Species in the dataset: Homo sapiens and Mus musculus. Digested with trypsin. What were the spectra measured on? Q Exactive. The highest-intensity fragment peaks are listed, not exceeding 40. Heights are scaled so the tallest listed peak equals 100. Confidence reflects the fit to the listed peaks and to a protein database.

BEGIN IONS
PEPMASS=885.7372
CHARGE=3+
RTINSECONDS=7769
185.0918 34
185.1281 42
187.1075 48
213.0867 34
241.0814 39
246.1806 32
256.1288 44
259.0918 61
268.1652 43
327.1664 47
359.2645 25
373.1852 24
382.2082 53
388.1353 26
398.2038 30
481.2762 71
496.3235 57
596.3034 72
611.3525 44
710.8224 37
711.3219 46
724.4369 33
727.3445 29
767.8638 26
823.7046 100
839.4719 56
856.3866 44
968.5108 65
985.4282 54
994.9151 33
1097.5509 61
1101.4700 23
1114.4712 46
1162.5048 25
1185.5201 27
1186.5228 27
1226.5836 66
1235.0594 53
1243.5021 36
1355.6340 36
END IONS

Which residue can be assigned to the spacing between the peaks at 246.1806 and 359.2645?
The distance between the peaks is 113.0839, which fits the residue mass of leucine or isoleucine (L/I), 113.0841.

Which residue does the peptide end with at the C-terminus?
Residue: lysine (K).

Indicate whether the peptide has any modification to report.
The answer is no.

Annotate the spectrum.
m/z 246.18: y2+ +VK
m/z 359.26: y3+ +L
m/z 496.32: y4+ +H
m/z 611.35: y5+ +D
m/z 724.44: y6+ +I
m/z 839.47: y7+ +D
m/z 968.51: y8+ +E
m/z 1097.55: y9+ +E
m/z 1226.58: y10+ +E
m/z 1355.63: y11+ +E
m/z 994.92: y16++
m/z 1101.47: y18++ +NV
m/z 1186.52: y20++ +GL
m/z 1235.06: y21++ +P
m/z 823.70: y21+++
m/z 187.11: b2+ +SV
m/z 268.17: int. PGL
m/z 382.21: int. PGLN
m/z 388.14: int. EEE
m/z 481.28: int. PGLNV
m/z 596.30: int. PGLNVD

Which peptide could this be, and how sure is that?
SVPGLNVDMEEEEEEEDIDHLVK [99%]